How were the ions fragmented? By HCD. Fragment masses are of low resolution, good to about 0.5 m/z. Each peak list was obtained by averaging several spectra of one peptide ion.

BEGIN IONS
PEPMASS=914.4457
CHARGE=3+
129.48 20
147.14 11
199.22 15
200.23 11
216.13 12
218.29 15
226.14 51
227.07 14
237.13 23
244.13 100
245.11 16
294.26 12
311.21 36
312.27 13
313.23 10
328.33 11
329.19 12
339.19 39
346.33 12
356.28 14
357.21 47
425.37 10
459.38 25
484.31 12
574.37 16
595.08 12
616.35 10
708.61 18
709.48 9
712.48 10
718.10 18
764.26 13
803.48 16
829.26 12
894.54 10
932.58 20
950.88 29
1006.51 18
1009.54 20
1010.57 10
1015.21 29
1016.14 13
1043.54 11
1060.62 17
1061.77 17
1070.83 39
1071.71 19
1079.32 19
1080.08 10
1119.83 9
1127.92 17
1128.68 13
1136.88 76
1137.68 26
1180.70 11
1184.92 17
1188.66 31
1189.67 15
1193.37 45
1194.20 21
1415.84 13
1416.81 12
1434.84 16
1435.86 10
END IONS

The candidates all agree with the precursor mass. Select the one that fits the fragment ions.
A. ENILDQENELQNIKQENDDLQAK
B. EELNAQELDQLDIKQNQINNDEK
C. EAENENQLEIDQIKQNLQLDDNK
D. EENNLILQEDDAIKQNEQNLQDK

ENILDQENELQNIKQENDDLQAK, labeled A. Matching the b and y ions to the spectrum gives 20 for A, 3 for B, 1 for C and 7 for D.

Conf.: firm
Annotation: 147.14 (y1); 218.29 (y2); 346.33 (y3); 459.38 (y4); 574.37 (y5); 803.48 (y7); 932.58 (y8); 1060.62 (y9); 1188.66 (y10); 595.08 (y10^2); 1415.84 (y12); 708.61 (y12^2); 829.26 (y14^2); 950.88 (y16^2); 1015.21 (y17^2); 1079.32 (y18^2); 1136.88 (y19^2); 1193.37 (y20^2); 244.13 (b2); 357.21 (b3); 328.33 (y3-H2O); 1043.54 (y9-NH3); 226.14 (b2-H2O); 339.19 (b3-H2O); 1180.70 (b10-H2O); 216.13 (a2); 329.19 (a3 or y3-NH3); 1189.67 (y10 iso1); 1416.81 (y12 iso1)